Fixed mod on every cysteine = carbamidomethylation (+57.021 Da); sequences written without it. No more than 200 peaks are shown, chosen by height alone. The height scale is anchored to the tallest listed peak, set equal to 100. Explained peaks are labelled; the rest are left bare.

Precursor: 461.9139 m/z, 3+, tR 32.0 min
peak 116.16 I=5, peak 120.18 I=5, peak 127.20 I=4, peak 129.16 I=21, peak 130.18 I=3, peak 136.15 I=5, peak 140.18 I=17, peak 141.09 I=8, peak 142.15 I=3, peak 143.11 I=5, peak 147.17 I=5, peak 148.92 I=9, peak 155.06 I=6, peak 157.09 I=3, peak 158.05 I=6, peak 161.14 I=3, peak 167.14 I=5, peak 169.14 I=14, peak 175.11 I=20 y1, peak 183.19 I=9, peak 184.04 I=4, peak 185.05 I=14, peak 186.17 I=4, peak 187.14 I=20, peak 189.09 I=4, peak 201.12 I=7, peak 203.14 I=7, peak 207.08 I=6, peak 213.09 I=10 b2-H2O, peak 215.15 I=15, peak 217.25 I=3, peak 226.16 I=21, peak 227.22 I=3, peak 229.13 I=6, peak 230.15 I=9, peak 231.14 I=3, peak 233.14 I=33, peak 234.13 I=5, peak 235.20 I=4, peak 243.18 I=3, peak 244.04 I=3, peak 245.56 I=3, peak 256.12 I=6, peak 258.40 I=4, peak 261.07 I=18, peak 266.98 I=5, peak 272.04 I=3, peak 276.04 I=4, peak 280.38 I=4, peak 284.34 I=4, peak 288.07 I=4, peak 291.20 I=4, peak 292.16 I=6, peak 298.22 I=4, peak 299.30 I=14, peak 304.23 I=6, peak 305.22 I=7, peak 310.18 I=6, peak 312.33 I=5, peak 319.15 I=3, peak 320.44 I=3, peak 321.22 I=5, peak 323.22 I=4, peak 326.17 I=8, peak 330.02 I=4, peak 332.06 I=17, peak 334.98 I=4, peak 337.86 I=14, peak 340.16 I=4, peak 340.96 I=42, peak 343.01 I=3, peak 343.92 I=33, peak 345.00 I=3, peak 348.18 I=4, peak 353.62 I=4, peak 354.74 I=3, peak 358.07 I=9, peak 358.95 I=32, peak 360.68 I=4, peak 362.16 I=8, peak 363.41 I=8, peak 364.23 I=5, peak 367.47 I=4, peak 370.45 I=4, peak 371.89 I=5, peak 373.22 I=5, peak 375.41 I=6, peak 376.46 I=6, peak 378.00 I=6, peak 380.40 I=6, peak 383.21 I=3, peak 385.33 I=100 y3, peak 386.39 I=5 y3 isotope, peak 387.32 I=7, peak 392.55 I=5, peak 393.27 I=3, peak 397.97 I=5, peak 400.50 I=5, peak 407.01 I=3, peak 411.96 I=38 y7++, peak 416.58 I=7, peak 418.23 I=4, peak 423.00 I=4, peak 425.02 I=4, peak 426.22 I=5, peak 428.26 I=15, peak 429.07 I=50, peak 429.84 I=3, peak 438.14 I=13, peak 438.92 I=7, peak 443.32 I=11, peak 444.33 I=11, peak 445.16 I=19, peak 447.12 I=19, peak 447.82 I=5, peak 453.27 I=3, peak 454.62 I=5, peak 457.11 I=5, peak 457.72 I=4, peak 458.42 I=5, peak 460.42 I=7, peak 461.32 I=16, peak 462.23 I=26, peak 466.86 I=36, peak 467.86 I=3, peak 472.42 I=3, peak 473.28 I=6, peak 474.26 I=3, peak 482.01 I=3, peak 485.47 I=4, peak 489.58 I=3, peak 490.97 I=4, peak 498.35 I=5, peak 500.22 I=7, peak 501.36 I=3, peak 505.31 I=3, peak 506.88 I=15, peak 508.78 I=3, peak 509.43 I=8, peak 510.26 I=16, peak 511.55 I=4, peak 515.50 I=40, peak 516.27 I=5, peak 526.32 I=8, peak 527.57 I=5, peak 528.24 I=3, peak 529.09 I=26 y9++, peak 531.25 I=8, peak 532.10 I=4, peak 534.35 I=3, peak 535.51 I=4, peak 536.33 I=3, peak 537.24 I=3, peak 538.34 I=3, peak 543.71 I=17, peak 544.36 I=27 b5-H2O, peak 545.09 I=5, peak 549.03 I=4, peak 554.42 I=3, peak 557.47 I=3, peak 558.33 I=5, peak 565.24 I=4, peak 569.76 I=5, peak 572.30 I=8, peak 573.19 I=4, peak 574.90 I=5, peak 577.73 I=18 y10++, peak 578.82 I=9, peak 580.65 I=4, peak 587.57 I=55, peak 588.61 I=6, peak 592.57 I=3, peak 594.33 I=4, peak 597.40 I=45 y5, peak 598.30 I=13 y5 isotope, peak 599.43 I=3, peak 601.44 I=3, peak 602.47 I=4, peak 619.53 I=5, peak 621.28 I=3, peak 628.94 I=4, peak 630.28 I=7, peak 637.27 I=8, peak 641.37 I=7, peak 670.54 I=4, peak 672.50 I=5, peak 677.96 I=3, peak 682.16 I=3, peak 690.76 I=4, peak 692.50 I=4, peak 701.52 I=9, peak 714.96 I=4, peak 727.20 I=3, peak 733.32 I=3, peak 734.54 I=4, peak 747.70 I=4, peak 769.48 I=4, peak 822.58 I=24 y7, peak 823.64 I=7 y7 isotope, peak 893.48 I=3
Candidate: ETPYAPKPDPIR
Match probability: 0.99
Calculated monoisotopic mass: 1382.7194 Da | Matched intensity: 19% | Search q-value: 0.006

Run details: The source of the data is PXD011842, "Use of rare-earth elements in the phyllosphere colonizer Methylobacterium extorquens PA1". The sample under study is from Methylorubrum extorquens PA1. Sample conditions: strain: PA1; material: bacterial cells. Digestion was done with trypsin. Instrument and fragmentation method: Orbitrap Fusion, HCD. Fragments were measured at unit resolution, so match them within 0.5 m/z.